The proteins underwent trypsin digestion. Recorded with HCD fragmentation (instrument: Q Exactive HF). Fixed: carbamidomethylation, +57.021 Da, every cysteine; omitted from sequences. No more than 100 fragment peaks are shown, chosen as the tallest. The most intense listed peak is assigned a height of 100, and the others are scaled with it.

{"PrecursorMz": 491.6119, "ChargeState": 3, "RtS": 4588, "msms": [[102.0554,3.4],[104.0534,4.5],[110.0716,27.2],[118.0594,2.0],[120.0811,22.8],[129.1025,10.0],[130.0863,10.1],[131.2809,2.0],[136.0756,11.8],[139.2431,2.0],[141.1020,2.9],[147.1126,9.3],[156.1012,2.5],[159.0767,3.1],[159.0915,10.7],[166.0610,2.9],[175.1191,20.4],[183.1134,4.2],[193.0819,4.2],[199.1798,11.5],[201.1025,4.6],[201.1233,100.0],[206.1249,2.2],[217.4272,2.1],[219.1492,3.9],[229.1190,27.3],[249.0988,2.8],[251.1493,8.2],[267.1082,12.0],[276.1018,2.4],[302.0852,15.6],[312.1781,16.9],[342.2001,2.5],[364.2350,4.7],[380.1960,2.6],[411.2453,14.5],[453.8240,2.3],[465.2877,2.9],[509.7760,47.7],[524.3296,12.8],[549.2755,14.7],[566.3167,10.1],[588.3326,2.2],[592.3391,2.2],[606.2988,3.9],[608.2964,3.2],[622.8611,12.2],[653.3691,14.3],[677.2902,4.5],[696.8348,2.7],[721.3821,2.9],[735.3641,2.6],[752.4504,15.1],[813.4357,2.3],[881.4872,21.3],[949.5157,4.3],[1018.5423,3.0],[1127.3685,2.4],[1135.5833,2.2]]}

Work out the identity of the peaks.
175.1191	y1 +R
312.1781	y2 +H
411.2453	y3 +V
206.1249	y3++
524.3296	y4 +L
653.3691	y5 +E
752.4504	y6 +V
881.4872	y7 +E
1018.5423	y8 +H
509.7760	y8++
566.3167	y9++ +I
622.8611	y10++ +L
229.1190	b2 +DL
342.2001	b3 +L
592.3391	b5 +IH
721.3821	b6 +E
949.5157	b8 +VE
201.1233	a2
249.0988	HE-H2O internal
251.1493	IH internal
267.1082	HE internal
364.2350	LIH internal
102.0554	Imm-E
110.0716	Imm-H

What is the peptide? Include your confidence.
DLLIHEVELVHR
Reliability: 99%

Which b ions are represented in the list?
b2, b3, b5, b6 and b8.